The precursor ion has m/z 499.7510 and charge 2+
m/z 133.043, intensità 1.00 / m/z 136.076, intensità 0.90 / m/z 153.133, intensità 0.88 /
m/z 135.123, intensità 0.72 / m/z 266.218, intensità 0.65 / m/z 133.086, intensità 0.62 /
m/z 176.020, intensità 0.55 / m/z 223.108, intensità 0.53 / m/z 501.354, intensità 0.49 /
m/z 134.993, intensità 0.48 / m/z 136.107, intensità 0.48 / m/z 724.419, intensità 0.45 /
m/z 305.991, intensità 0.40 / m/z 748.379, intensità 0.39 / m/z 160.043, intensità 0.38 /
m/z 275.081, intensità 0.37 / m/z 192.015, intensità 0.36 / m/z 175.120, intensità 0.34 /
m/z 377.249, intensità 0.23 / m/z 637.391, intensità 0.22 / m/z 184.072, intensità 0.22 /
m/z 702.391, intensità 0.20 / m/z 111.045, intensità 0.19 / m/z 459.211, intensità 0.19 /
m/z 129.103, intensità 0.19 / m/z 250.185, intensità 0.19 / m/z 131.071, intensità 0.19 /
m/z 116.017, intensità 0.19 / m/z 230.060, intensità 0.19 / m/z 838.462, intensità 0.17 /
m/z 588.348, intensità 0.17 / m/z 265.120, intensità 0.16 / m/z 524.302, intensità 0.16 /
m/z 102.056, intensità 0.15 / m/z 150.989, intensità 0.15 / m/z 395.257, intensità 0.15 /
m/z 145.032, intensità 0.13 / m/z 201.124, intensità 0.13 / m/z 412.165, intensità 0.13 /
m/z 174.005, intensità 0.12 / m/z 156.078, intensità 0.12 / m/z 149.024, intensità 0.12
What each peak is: 102.06 imm(E); 133.04 a1; 135.12 y1-18; 136.11 y1-17; 153.13 y1; 266.22 y2; 275.08 b2; 377.25 y3-18; 395.26 y3; 459.21 internal-SLEE; 524.30 y4; 637.39 y5; 724.42 y6; 838.46 y7
Proposed sequence: C(+57.02)NSLEEIK(+6.02)
Estimated confidence: 99%
Modified residues: carbamidomethylation on C1 and a heavy SILAC label on K8
Calculated monoisotopic mass: 997.4846 Da
Bonds covered: 7 of 7
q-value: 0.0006
Source protein: Spectrin alpha chain, non-erythrocytic 1 (Sptan1, P16546)
Species: Mus musculus
Measured neutral mass: 997.487 Da
Order not fixed by the main ion series: none

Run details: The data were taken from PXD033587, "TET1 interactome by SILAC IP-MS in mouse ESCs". The material is from Mus musculus. Conditions of this sample: material: embryonic stem cells; silac mix: Tet1 FLAG IP (light) vs empty vector IP (heavy). Proteins were subjected to digestion with trypsin. Instrument used: LTQ Orbitrap Velos. Fragmentation used: HCD.